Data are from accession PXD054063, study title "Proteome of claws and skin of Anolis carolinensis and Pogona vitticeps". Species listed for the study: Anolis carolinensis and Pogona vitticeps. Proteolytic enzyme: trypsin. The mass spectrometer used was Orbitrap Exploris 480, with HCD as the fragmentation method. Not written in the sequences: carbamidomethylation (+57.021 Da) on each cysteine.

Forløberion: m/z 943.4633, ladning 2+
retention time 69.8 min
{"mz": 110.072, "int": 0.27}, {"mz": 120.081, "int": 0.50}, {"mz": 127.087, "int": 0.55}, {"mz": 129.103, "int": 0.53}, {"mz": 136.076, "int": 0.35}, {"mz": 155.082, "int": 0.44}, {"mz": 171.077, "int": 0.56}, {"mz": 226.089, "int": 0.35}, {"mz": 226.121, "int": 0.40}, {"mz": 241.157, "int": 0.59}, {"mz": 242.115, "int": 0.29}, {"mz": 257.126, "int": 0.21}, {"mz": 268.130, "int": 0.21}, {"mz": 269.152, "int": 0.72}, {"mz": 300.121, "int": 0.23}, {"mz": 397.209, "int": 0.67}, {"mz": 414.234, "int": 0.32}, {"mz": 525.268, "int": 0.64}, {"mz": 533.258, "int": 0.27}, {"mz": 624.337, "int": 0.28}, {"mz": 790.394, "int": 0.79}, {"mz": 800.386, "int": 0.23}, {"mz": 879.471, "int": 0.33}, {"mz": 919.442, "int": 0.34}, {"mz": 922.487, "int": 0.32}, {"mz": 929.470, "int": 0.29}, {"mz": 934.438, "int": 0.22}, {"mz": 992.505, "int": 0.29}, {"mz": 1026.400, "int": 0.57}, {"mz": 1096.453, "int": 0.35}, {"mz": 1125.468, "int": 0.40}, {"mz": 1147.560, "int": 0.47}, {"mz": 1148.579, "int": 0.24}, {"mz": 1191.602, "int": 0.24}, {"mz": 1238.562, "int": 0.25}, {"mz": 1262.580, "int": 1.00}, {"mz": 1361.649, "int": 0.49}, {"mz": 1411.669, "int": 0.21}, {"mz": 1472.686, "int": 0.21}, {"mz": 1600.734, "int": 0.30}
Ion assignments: 533.258 is y4 | 790.394 is y7 | 919.442 is y8 | 1147.560 is y10 | 1262.580 is y11 | 1361.649 is y12 | 269.152 is b2 | 397.209 is b3 | 525.268 is b4 | 624.337 is b5 | 129.103 is y1-H2O | 1472.686 is y13-NH3 | 1600.734 is y14-NH3 | 800.386 is y14-H2O 2+ | 241.157 is a2 | 257.126 is int. QQ
Peptide call: [Delta:H(2)C(2)]-LEQQVDDLEGSLEQEK
Posterior probability: 0.85
Theoretical neutral mass: 1884.8953 Da | Explained intensity: 49% | Bonds covered: 8 of 15 | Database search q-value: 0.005 | Observed mass: 1884.912 Da | Stretches of unproven order: L1-E2, D7-L8, G10-L12, E13-K16